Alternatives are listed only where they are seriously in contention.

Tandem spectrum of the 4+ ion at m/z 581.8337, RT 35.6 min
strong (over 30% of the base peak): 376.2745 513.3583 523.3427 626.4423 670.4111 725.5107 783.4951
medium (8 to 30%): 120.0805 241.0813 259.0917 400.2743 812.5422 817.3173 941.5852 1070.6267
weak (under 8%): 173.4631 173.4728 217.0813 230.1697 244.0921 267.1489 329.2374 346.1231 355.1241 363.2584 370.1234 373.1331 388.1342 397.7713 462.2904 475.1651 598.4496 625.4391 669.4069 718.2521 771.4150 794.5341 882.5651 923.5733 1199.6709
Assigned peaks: 376.2745 -> y1 +K(tmt), 523.3427 -> y2 +F, 670.4111 -> y3 +F, 783.4951 -> y4 +I, 882.5651 -> y5 +V, 329.2374 -> b1 +(tmt)-V, 400.2743 -> b2 +A, 513.3583 -> b3 +L, 626.4423 -> b4 +L, 725.5107 -> b5 +V, 812.5422 -> b6 +S, 941.5852 -> b7 +E, 1070.6267 -> b8 +E, 1199.6709 -> b9 +E, 794.5341 -> b6-H2O, 923.5733 -> b7-H2O, 598.4496 -> a4, 217.0813 -> internal-SE, 241.0813 -> internal-EE-H2O, 244.0921 -> internal-EN, 259.0917 -> internal-EE, 346.1231 -> internal-SEE, 355.1241 -> internal-EEN-H2O, 370.1234 -> internal-EEE-H2O, 373.1331 -> internal-EEN, 388.1342 -> internal-EEE, 475.1651 -> internal-SEEE, 120.0805 -> imm. F, 230.1697 -> whole tag
Rank 1: (tmt)-VALLVSEEEENVIFFK(tmt)
Estimated confidence: very strong
PTMs: a TMT 6/10/11-plex tag on the N-terminus and a TMT 6/10/11-plex tag on K16
Calculated monoisotopic mass: 2323.3081 Da
Mass error: -1.0 ppm
Matched intensity: 91%
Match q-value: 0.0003
Protein match: Fructose-1,6-bisphosphatase (CTHT_0042460, G0SAJ0)
Residues: 101-116
Measured neutral mass: 2323.306 Da
Residues whose order the peaks leave open: E10-N11

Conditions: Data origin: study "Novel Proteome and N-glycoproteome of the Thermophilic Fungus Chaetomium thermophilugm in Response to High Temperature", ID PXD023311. Species of origin: Thermochaetoides thermophila. The sample: strain: CGMCC 3.17990; material: mycelium; medium: CCM medium; time: 3 days growth; temperature: 30, 50 and 55 °C mixed in one TMT set; fraction: 17. Cleavage enzyme: trypsin. The measurements used Q Exactive Plus as the mass spectrometer and HCD for fragmentation.